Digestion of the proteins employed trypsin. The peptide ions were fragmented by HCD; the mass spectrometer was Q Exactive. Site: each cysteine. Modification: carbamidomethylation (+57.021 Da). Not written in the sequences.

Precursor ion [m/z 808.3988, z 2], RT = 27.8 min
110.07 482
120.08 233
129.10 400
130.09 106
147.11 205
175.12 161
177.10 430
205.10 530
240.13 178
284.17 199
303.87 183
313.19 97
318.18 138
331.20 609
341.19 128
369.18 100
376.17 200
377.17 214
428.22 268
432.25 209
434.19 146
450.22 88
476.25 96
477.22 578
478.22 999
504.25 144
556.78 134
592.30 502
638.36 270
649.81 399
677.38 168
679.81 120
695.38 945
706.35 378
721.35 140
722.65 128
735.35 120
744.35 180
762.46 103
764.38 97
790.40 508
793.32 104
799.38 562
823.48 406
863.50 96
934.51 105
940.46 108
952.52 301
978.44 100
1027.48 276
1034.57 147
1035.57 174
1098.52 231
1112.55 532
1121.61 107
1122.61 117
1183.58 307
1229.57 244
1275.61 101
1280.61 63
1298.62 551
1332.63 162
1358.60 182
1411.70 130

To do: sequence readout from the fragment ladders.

The precursor at m/z 808.3988, charge 2+, has a neutral mass of 1614.783 Da.

Reading from the C-terminal end, the y series starts at water plus a proton (19.018):
y1 147.11: +128.09 = K
y2 284.17: +137.06 = H
y3 341.19: +57.02 = G
y4 428.22: +87.03 = S
y6 638.36: +210.14 = a gap (could be L/I + P, in either order)
y7 695.38: +57.02 = G
y8 823.48: +128.10 = K
y9 952.52: +129.04 = E
y10 1112.55: +160.03 = C(+57.02)
y11 1183.58: +71.03 = A
y12 1298.62: +115.04 = D
y13 1411.70: +113.08 = L/I
Step from the final y ion to the whole peptide (MH+): 204.09 = a gap (could be F + G, in either order)

b ladder (N-terminus first), start = proton (1.007):
b2 205.10: +204.09 = a gap (could be F + G, in either order)
b3 318.18: +113.08 = L/I
b? 504.25: +186.07 = a gap (could be W, or A + D, or E + G, in either order)
b? 793.32: +289.07 = a gap (could be C(+57.02) + E, in either order)
b? 978.44: +185.12 = a gap (could be G + K, in either order)
b? 1275.61: +297.17 = a stretch of undetermined residues
b? 1332.63: +57.02 = G
From the last b ion up to MH+ less water: 265.15 = a gap (could be H + K, in either order)

That gives [204.09 Da]LDACEKG[210.14 Da]SGHK; these steps do not settle the rest. L = Leu or Ile.

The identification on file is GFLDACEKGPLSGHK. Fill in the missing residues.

Gap 204.09 -> GF (204.090)
Gap 210.14 -> PL (210.137)
The whole peptide comes to 1614.782 Da, against 1614.783 measured.

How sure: firm
Marked peaks:
695.38	y7
799.38	precursor-18(2+)
1298.62	y12
1112.55	y10
205.10	b2
592.30	y11(2+)
110.07	Imm-H
177.10	a2
823.48	y8
129.10	y1-18
649.81	y12(2+)
706.35	y13(2+)
1183.58	y11
952.52	y9
638.36	y6
428.22	y4
120.08	Imm-F
147.11	y1
284.17	y2
677.38	y7-18
1332.63	b13
504.25	b5
318.18	b3
556.78	y10(2+)
1411.70	y13
341.19	y3
735.35	b14(2+)
130.09	y1-17
934.51	y9-18
793.32	b7
1275.61	b12
978.44	b9
476.25	a5
1280.61	y12-18